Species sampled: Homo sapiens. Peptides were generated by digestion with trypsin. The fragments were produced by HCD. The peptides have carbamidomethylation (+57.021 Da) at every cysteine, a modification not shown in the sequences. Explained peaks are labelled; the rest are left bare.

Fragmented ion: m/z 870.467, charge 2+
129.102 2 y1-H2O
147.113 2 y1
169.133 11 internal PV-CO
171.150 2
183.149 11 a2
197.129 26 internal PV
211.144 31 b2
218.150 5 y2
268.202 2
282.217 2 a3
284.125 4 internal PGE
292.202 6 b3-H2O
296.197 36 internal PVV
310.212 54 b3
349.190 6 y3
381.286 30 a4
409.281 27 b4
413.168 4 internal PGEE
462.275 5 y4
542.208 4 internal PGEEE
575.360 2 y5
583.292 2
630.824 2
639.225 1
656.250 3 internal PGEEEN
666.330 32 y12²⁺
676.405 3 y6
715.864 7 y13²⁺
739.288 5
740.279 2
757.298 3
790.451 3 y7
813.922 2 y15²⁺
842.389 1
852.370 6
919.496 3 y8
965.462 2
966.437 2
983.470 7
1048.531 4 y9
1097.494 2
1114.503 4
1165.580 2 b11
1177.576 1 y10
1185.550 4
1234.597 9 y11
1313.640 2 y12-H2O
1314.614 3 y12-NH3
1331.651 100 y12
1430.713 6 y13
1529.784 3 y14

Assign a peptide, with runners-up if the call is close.
1. LPVVPGEEENTILMAK: firm

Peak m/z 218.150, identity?
The ion observed at m/z 218.150 is y2. It represents the last 2 residues (AK), charge 1+.

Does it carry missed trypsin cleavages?
No missed sites.

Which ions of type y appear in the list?
y1, y2, y3, y4, y5, y6, y7, y8, y9, y10, y11, y12, y13, y14 and y15.

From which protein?
Interferon-inducible GTPase 5 (IRGC, Q6NXR0), residues 6 to 21.